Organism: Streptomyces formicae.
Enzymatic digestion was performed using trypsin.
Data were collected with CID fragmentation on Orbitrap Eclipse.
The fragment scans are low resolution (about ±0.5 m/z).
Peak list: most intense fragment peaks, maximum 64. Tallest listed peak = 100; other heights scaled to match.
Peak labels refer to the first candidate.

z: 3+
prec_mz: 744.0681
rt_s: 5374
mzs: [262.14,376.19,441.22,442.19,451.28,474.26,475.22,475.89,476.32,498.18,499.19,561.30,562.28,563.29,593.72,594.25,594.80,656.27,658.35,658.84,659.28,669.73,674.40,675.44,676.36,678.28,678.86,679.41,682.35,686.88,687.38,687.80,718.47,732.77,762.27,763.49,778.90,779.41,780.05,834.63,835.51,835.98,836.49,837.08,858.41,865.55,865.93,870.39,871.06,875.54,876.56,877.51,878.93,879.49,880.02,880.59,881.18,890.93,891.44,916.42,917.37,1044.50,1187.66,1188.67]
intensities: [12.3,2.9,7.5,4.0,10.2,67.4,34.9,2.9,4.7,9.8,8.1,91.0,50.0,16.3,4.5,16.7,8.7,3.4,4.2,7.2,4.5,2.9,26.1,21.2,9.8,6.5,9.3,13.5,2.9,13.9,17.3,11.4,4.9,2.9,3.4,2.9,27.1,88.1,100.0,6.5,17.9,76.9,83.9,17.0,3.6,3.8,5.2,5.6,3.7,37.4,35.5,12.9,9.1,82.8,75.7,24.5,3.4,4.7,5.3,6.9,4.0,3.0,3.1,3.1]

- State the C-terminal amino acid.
  Arginine [R].

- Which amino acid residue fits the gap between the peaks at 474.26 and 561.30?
  Here the gap is 87.04, a match for serine (S) with its residue mass of 87.03.

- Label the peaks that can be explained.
  561.30 y5+, 779.41 b13++, 474.26 y4+, 875.54 b6+, 674.40 y6+, 835.51 b14++, 594.25 b9++, 686.88 b11++, 262.14 y2+, 878.93 b15++, 658.35 b10++, 858.41 y8+, 656.27 y6-H2O+, 1044.50 y10+, 376.19 b1+

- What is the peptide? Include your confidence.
  [TMTpro]-ATLDGLPDVEGLALSPDSR
Match probability: 0.99
Next best: none

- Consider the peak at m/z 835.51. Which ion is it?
  That's b14++ at m/z 835.51, in other words the first 14 residues (ATLDGLPDVEGLAL), charge 2+.

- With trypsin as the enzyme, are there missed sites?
  No missed cleavages.

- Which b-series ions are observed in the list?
  b1, b6, b9, b10, b11, b13, b14 and b15.

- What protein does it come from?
  Ig-like domain repeat protein (KY5_3740, A0A291QB17), residues 75 to 93.